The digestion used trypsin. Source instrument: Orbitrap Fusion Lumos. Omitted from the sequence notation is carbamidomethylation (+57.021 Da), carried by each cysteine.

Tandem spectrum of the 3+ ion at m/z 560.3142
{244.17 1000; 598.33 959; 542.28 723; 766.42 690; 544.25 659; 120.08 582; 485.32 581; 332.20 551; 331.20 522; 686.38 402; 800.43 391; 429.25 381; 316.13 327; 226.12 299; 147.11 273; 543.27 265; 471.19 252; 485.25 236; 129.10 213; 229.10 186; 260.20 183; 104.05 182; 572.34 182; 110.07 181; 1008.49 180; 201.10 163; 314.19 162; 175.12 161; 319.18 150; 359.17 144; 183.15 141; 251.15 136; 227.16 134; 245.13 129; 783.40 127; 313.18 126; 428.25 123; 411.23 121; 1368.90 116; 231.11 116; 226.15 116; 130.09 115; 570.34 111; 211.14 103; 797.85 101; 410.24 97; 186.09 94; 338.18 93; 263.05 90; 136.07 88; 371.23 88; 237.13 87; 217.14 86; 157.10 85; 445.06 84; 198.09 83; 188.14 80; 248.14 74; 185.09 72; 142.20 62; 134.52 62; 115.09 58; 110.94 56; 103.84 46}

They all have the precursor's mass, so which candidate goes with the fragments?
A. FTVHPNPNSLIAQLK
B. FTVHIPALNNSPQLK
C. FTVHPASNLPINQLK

Answer: B, FTVHIPALNNSPQLK.

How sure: 0.99
Fragment ions: y1 (147.11) | y2 (260.20) | y4 (485.32) | y5 (572.34) | y6 (686.38) | y7 (800.43) | b4 (485.25) | b5 (598.33) | b7 (766.42) | y1-H2O (129.10) | y1-NH3 (130.09) | y3-NH3 (371.23) | y7-NH3 (783.40) | b2-H2O (231.11) | a5 (570.34) | int. TVH (338.18) | immonium H (110.07) | immonium F (120.08)